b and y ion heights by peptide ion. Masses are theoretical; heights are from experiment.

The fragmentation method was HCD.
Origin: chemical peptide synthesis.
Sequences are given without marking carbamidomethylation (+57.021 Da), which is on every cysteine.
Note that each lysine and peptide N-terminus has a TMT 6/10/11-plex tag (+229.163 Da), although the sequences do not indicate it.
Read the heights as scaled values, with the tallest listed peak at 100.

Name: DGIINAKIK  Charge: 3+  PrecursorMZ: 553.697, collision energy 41
  345.20 (65) (b1)
  376.28 (100) (y1)
  402.22 (53) (b2)
  423.81 (11) (y3^2)
  459.33 (33) (y4^2)
  489.36 (66) (y2)
  515.30 (97) (b3)
  516.35 (15) (y5^2)
  572.89 (28) (y6^2)
  585.87 (43) (b7^2)
  628.39 (49) (b4)
  642.41 (13) (b8^2)
  657.95 (38) (y8^2)
  742.43 (58) (b5)
  813.47 (29) (b6)
  846.62 (8) (y3)
  917.65 (12) (y4)
  1031.70 (25) (y5)
  1144.78 (12) (y6)

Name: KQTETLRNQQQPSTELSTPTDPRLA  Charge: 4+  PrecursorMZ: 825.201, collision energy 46
  294.22 (1) (b1^2)
  359.24 (2) (y3)
  408.77 (1) (b3^2)
  439.27 (7) (b7^3)
  456.29 (100) (y4)
  473.29 (3) (b4^2)
  519.98 (1) (b9^3)
  523.82 (4) (b5^2)
  562.66 (3) (b10^3)
  580.36 (2) (b6^2)
  587.43 (3) (b1)
  605.35 (6) (b11^3)
  658.41 (2) (b7^2)
  666.71 (1) (b13^3)
  672.37 (1) (y6)
  715.43 (2) (b8^2)
  769.42 (2) (y7)
  779.46 (2) (b9^2)
  843.49 (5) (b10^2)
  870.47 (1) (y8)
  907.52 (5) (b11^2)
  945.58 (2) (b4)
  1114.61 (1) (b15^2)

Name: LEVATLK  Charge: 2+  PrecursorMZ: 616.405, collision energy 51
  343.25 (51) (b1)
  376.28 (25) (y1)
  472.30 (100) (b2)
  489.36 (9) (y2)
  571.37 (27) (b3)
  590.41 (6) (y3)
  642.40 (15) (b4)
  661.44 (5) (y4)
  743.45 (3) (b5)

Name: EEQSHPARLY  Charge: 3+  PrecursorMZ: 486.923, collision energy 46
  182.08 (5) (y1)
  295.17 (6) (y2)
  310.18 (2) (y5^2)
  359.21 (52) (b1)
  420.71 (1) (b5^2)
  451.27 (8) (y3)
  488.26 (100) (b2)
  522.30 (27) (y4)
  616.31 (78) (b3)
  619.36 (100) (y5)
  703.35 (24) (b4)
  756.42 (4) (y6)
  840.40 (3) (b5)
  843.45 (3) (y7)

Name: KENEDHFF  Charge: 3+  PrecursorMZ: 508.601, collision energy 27
  166.09 (4) (y1)
  313.15 (20) (y2)
  358.74 (1) (b2^2)
  415.76 (1) (b3^2)
  450.21 (2) (y3)
  480.28 (7) (b4^2)
  537.80 (76) (b5^2)
  606.32 (100) (b6^2)
  679.86 (2) (b7^2)

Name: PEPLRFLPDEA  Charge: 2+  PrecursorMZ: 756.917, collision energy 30
  411.76 (3) (b5^2)
  431.18 (17) (y4)
  456.27 (18) (b2)
  485.29 (2) (b6^2)
  541.83 (13) (b7^2)
  544.26 (2) (y5)
  590.36 (3) (b8^2)
  647.87 (100) (b9^2)
  712.39 (21) (b10^2)
  822.50 (2) (b5)
  1057.57 (14) (y9)
  1082.66 (7) (b7)

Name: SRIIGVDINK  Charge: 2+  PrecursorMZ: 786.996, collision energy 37
  317.20 (6) (b1)
  376.28 (44) (y1)
  428.28 (3) (b6^2)
  473.30 (27) (b2)
  485.80 (9) (b7^2)
  490.32 (20) (y2)
  586.39 (7) (b3)
  603.40 (74) (y3)
  628.90 (5) (y9^2)
  718.43 (15) (y4)
  756.49 (8) (b5)
  817.50 (5) (y5)
  855.56 (9) (b6)
  874.52 (20) (y6)
  970.59 (100) (b7)
  987.60 (14) (y7)
  1100.69 (17) (y8)
  1197.72 (13) (b9)

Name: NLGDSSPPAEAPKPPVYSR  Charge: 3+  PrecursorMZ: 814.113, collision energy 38
  175.12 (42) (y1)
  262.15 (11) (y2)
  344.21 (93) (b1)
  359.70 (3) (y6^2)
  425.21 (12) (y3)
  457.30 (38) (b2)
  514.32 (21) (b3)
  524.28 (2) (y4)
  538.33 (4) (y7^2)
  586.85 (70) (y8^2)
  621.34 (15) (y5)
  622.37 (50) (y9^2)
  629.35 (98) (b4)
  686.89 (6) (y10^2)
  716.38 (45) (b5)
  718.39 (100) (y6)
  722.41 (2) (y11^2)
  770.94 (17) (y12^2)
  803.41 (95) (b6)
  819.46 (39) (y13^2)
  861.97 (14) (b13^2)
  862.98 (6) (y14^2)
  900.46 (3) (b7)
  906.50 (6) (y15^2)
  992.52 (4) (y17^2)
  1049.06 (1) (y18^2)
  1068.55 (5) (b9)
  1075.65 (5) (y7)
  1133.61 (4) (b18^2)
  1172.70 (36) (y8)
  1197.59 (10) (b10)
  1243.74 (15) (y9)
  1268.63 (7) (b11)
  1372.78 (7) (y10)
  1443.82 (4) (y11)
  1540.87 (12) (y12)
  1637.92 (4) (y13)

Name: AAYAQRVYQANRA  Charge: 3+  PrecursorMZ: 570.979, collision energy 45
  216.12 (5) (y4^2)
  246.16 (7) (y2)
  301.21 (32) (b1)
  360.20 (18) (y3)
  372.24 (70) (b2)
  431.24 (21) (y4)
  445.76 (26) (b6^2)
  489.27 (4) (y8^2)
  495.29 (9) (b7^2)
  535.31 (100) (b3)
  559.29 (19) (y5)
  576.82 (16) (b8^2)
  606.34 (54) (b4)
  640.85 (17) (b9^2)
  670.35 (7) (y11^2)
  676.37 (7) (b10^2)
  705.87 (5) (y12^2)
  722.36 (33) (y6)
  733.39 (20) (b11^2)
  734.40 (28) (b5)
  821.43 (22) (y7)

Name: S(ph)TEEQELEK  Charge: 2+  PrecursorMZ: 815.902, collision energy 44
  374.23 (5) (y4^2)
  376.28 (100) (y1)
  397.17 (13) (b1)
  505.32 (48) (y2)
  618.40 (33) (y3)
  627.26 (4) (b3)
  747.45 (15) (y4)
  756.30 (3) (b4)
  875.50 (9) (y5)
  1004.55 (6) (y6)
  1133.59 (4) (y7)

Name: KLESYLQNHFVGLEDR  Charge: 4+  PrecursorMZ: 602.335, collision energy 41
  175.12 (63) (y1)
  290.15 (28) (y2)
  294.22 (6) (b1^2)
  350.76 (5) (b2^2)
  415.28 (26) (b3^2)
  419.19 (4) (y3)
  458.80 (50) (b4^2)
  486.75 (2) (y8^2)
  524.64 (7) (b9^3)
  532.27 (3) (y4)
  540.33 (100) (b5^2)
  587.43 (4) (b1)
  589.29 (55) (y5)
  596.87 (76) (b6^2)
  660.90 (81) (b7^2)
  688.36 (71) (y6)
  700.51 (1) (b2)
  706.40 (1) (b14^3)
  717.92 (54) (b8^2)
  786.45 (3) (b9^2)
  829.55 (4) (b3)
  835.43 (48) (y7)
  916.59 (7) (b4)
  972.49 (5) (y8)
  1079.65 (9) (b5)
  1086.53 (4) (y9)
  1192.73 (7) (b6)
  1214.59 (1) (y10)
  1320.79 (2) (b7)
  1434.84 (1) (b8)